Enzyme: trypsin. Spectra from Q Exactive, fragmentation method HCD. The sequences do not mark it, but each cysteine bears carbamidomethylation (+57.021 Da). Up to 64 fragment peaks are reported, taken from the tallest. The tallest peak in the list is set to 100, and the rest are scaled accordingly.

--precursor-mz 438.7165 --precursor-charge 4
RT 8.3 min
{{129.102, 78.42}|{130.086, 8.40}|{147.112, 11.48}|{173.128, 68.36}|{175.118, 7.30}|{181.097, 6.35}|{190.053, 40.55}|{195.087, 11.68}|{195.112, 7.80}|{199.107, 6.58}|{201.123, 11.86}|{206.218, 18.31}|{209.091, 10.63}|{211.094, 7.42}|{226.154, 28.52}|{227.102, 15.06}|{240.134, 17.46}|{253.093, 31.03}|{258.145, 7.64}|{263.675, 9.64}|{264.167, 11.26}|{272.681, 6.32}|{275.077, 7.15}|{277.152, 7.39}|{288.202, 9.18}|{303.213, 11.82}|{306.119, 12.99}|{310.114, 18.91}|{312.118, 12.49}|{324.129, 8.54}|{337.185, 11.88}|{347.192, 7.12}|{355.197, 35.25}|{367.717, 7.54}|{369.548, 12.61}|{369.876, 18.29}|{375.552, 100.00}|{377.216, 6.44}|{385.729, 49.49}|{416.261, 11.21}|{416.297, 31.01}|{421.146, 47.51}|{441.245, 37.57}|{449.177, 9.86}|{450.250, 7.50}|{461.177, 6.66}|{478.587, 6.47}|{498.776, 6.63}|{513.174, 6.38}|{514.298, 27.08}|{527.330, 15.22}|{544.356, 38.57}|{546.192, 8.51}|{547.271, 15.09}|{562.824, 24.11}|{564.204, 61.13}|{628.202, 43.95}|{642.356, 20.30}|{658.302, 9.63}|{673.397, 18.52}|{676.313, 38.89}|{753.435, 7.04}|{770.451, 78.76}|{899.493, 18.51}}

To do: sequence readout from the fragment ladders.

The precursor at m/z 438.7165 with charge 4+ has a neutral mass of 1750.837 Da.

y-ion ladder, read starting at the C-terminus, from H2O plus a proton (19.018):
y1 147.112: +128.094 = K
y2 303.213: +156.101 = R
y3 416.297: +113.084 = L/I
y4 544.356: +128.059 = Q
y5 673.397: +129.041 = E
y6 770.451: +97.054 = P
y7 899.493: +129.042 = E
Taking the last y ion from MH+ leaves 852.35 = residues not identified by this step

b ladder, read from the N-terminal end, beginning with a proton (1.007):
b1 190.053: +189.046 = M(+15.99) with the terminal +42.01
b ion 513.174: +323.121 = maybe H + W; order not shown
b ion 628.202: +115.028 = D

Across the two ladders, b 628.202 to the complement of y 899.493: 225.16 = maybe K + P; order not shown

What the steps support is (+42.01)-M(+15.99)<323.121>D<225.16>EPEQLRK; they leave the rest open. I and L are not distinguished.

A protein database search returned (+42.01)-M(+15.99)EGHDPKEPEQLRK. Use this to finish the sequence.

The gap of 323.121 is EGH, calculated 323.123.
The gap of 225.16 is PK, calculated 225.148.
Peptide mass: 1750.831 Da (calculated).

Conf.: high, 99%
Annotation:
ion	m/z
y1-H2O	129.102
y1-NH3	130.086
y1	147.112
b1	190.053
internal GH	195.087
internal EP-CO	199.107
internal EP-H2O	209.091
internal PK	226.154
internal EP	227.102
internal KE-H2O	240.134
internal HD	253.093
internal KE	258.145
y4-NH3++	264.167
y4++	272.681
y2	303.213
internal EGH-H2O	306.119
internal GHD	310.114
b3-CH4SO	312.118
internal EGH	324.129
internal PKE-H2O	337.185
internal PKE	355.197
y9+++	375.552
y6-NH3++	377.216
y6++	385.729
y3	416.297
y7-H2O++	441.245
b4-CH4SO	449.177
y7++	450.250
y12+++	478.587
b4	513.174
y8++	514.298
y4-NH3	527.330
y4	544.356
y9++	562.824
b5-CH4SO	564.204
b5	628.202
y5	673.397
y6	770.451
y7	899.493